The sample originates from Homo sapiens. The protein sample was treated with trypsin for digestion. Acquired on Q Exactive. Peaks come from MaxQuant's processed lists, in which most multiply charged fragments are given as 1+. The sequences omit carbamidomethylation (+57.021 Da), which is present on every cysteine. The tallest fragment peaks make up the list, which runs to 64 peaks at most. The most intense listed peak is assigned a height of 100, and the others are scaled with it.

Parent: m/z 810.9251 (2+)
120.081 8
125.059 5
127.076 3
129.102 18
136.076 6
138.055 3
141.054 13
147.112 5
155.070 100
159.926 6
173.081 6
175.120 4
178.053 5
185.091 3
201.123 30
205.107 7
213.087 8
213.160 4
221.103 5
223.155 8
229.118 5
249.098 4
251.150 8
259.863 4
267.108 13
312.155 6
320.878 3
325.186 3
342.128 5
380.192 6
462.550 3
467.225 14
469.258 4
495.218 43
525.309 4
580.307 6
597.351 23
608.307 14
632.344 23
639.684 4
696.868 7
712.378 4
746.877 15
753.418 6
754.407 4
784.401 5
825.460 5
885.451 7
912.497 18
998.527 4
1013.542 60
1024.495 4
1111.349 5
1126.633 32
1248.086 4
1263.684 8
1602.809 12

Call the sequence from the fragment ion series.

With a charge of 2+, the precursor at m/z 810.9251 amounts to 1619.836 Da as a neutral molecule.

y ions, from the C-terminus, starting at water plus a proton (19.018):
y1 147.112: +128.094 = K
y ion 597.351: +450.239 = an open gap
y ion 712.378: +115.027 = D
y ion 825.460: +113.082 = L/I
y ion 912.497: +87.037 = S
y ion 1013.542: +101.045 = T
y ion 1126.633: +113.091 = L/I
y ion 1263.684: +137.051 = H
The gap from the last y ion to the whole peptide (MH+) is 357.16, which corresponds to an open gap

b-ion ladder, read starting at the N-terminus, from a single proton (1.007):
b2 229.118: +228.111 = a gap that fits D + L/I, or E + V, or M + P (order open)
b4 495.218: +266.100 = a gap that fits E + H (order open)
b5 608.307: +113.089 = L/I
b ion 1024.495: +416.188 = an open gap

Given the precursor mass, the b ion at 229.118 and the y ion at 1263.684 break bonds that are 129.05 apart: E

Together the steps give (228.111 Da)EHLTSLD(450.239 Da)K, with each open stretch written as its mass. Leu and Ile weigh the same, so both are written L.

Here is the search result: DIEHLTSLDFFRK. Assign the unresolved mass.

DI weighs 228.111, for the gap of 228.111.
FFR weighs 450.238, for the gap of 450.239.
The peptide's calculated mass is 1619.831 Da.

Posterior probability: 99%
Matched peaks:
m/z 120.081: imm. F
m/z 129.102: y1-H2O
m/z 147.112: y1
m/z 201.123: a2
m/z 223.155: HL-CO internal
m/z 229.118: b2
m/z 249.098: EH-H2O internal
m/z 251.150: HL internal
m/z 267.108: EH internal
m/z 380.192: IEH internal
m/z 467.225: a4
m/z 495.218: b4
m/z 580.307: a5
m/z 597.351: y4
m/z 608.307: b5
m/z 632.344: y10^2+
m/z 696.868: y11^2+
m/z 712.378: y5
m/z 753.418: y12^2+
m/z 825.460: y6
m/z 912.497: y7
m/z 1013.542: y8
m/z 1024.495: b9
m/z 1126.633: y9
m/z 1263.684: y10